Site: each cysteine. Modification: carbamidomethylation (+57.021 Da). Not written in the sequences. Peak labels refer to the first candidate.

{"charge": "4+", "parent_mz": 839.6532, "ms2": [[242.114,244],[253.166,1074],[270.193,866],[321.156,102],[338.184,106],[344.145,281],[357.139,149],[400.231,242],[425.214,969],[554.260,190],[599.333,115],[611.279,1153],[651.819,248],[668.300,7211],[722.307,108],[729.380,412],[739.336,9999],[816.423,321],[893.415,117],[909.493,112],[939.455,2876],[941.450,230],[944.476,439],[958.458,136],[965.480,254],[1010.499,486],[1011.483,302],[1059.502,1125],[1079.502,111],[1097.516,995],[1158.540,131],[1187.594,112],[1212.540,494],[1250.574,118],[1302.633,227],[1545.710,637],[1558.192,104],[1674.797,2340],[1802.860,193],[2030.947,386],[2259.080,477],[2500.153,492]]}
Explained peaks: 338.184: y2, 425.214: y3, 554.260: y4, 611.279: y5, 668.300: y6, 739.336: y7, 939.455: y9, 1010.499: y10, 1097.516: y11, 1212.540: y12, 270.193: b2, 729.380: b7, 816.423: b8, 944.476: b9, 1059.502: b10, 1187.594: b11, 1302.633: b12, 651.819: b12²⁺, 1545.710: b14, 1802.860: b16, 958.458: b17²⁺, 2030.947: b18, 2259.080: b20, 321.156: y2-NH3, 722.307: y7-NH3, 1079.502: y11-H2O, 253.166: b2-NH3, 893.415: b16-NH3²⁺, 2500.153: b23-H2O, 1250.574: b23-H2O²⁺, 344.145: internal DLD
Match: LRPSSSTSQDKDQDKELDLDSATVAGGESYR
Match confidence: 99%
PTMs: none; Calculated mass: 3354.5811 Da; Error: +0.8 ppm; Backbone bonds with an ion: 21 of 30; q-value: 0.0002; Source protein: Succinate dehydrogenase assembly factor 2, mitochondrial (BJF96_g7023, A0A2J8F6J5); Protein's organism: Verticillium dahliae; Precursor neutral mass: 3354.584 Da; Residues the ladder does not order: L1-R2, P3-T7, Q13-D14, K15-E16, T23-V24, Y30-R31

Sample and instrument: Source organism: Verticillium dahliae JR2. The study examines how the transcription factor Vta3 of the tomato wilt fungus Verticillium dahliae controls virulence genes and the regulator Mtf1. For proteomics, GFP-Trap pull-downs from the wild type, a free-GFP strain and a Vta3-GFP strain tested whether Mtf1 co-purifies with Vta3. Sample details: strain: JR2; material: mycelium; medium: potato dextrose medium; time: 5 days growth; extract: GFP-Trap pull-down eluate. Enzyme: trypsin. The instrument in this experiment was Q Exactive HF. Fragment m/z values are singly charged equivalents where a charge could be assigned, and as recorded otherwise.